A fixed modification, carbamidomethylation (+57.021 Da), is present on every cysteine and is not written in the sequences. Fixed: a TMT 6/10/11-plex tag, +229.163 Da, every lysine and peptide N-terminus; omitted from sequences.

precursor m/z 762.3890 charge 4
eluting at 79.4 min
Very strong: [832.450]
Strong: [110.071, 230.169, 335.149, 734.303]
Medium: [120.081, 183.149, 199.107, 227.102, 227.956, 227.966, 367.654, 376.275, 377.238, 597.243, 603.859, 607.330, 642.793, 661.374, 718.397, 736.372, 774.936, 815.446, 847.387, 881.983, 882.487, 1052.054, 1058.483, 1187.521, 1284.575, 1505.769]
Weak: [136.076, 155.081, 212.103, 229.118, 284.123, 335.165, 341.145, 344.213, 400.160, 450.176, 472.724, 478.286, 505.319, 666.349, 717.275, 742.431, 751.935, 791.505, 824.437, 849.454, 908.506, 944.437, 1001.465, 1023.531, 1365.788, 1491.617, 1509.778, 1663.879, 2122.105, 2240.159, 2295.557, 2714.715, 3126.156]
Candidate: FTEEIKDNLDVPEGGPIHFDCR
Conf.: very high
Monoisotopic mass: 3045.5272 Da
Explained intensity: 80%
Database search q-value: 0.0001
Precursor neutral mass: 3045.527 Da
Residues the ladder does not order: C21-R22
Annotated peaks:
imm. H 110.071
imm. F 120.081
GP internal 155.081
PE-28 internal 199.107
GGP internal 212.103
PE internal 227.102
LD internal 229.118
tag ion 230.169
PEG internal 284.123
y2 335.149
PEGG internal 341.145
y5(2+) 367.654
b1 377.238
HFD internal 400.160
y3 450.176
y7(2+) 472.724
b2 478.286
y4 597.243
b6(2+) 603.859
b3 607.330
y11(2+) 642.793
b7(2+) 661.374
y5-17 717.275
b8(2+) 718.397
y5 734.303
b4 736.372
b9(2+) 774.936
b10(2+) 832.450
y6 847.387
b5 849.454
b11(2+) 881.983
b11(2+) M+1 882.487
y7 944.437
y8 1001.465
b15(2+) 1052.054
y9 1058.483
y10 1187.521
y11 1284.575
b10 1663.879

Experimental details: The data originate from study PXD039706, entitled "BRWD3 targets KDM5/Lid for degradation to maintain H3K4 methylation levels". Organism of origin: Drosophila melanogaster. The sample: material: embryos; time: 18-24 h after egg laying; extract: anti-HA immunoprecipitation; mixed conditions: BRWD3-HA IP and Oregon-R control IP, 3 replicates each. Digested with trypsin. Spectra from Orbitrap Fusion, fragmentation method HCD.